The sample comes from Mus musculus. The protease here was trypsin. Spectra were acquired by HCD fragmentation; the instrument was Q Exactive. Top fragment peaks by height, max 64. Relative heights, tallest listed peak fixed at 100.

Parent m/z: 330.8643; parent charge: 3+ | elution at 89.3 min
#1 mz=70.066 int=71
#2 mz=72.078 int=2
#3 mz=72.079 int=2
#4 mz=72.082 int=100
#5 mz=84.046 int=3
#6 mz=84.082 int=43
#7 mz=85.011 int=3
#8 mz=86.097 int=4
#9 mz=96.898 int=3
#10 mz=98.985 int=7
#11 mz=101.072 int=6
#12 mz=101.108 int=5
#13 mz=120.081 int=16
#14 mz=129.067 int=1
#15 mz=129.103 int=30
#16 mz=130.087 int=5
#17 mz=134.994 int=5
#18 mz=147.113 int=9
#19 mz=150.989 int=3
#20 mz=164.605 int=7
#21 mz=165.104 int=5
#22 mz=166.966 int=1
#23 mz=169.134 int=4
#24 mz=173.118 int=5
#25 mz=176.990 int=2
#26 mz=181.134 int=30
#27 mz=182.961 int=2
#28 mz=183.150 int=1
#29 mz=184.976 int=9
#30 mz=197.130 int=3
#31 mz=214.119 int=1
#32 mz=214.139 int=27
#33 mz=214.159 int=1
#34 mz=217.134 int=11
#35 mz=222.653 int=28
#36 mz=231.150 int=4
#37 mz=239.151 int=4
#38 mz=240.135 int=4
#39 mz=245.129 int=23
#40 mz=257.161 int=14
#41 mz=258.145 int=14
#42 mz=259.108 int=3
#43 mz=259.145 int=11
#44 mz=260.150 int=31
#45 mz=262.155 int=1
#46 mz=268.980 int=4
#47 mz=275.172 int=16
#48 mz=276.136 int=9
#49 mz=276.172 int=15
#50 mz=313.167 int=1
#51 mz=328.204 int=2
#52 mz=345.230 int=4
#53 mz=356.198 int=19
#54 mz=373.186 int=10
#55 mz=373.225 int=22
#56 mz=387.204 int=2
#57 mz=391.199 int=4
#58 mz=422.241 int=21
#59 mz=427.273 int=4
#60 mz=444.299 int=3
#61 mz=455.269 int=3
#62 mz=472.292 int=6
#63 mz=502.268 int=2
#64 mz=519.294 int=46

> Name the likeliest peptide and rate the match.
KFPVPFQK
Chance of being right: 99%

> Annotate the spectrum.
| m/z | ion |
|---|---|
| 147.11 | y(1) |
| 275.17 | y(2) |
| 422.24 | y(3) |
| 519.29 | y(4) |
| 260.15 | y(4)²⁺ |
| 276.17 | b(2) |
| 373.23 | b(3) |
| 472.29 | b(4) |
| 129.10 | y(1)-H2O |
| 130.09 | y(1)-NH3 |
| 257.16 | y(2)-H2O |
| 258.15 | y(2)-NH3 |
| 502.27 | y(4)-NH3 |
| 259.15 | b(2)-NH3 |
| 356.20 | b(3)-NH3 |
| 455.27 | b(4)-NH3 |
| 101.11 | a(1) |
| 345.23 | a(3) |
| 444.30 | a(4) |
| 169.13 | internal PV-CO |
| 197.13 | internal PV |
| 217.13 | internal FP-CO |
| 245.13 | internal FP |
| 276.14 | internal FQ |
| 373.19 | internal PFQ |
| 70.07 | imm(P) |
| 72.08 | imm(V) |
| 84.05 | imm(Q-NH3) |
| 84.08 | imm(K-NH3) |
| 101.07 | imm(Q) |
| 120.08 | imm(F) |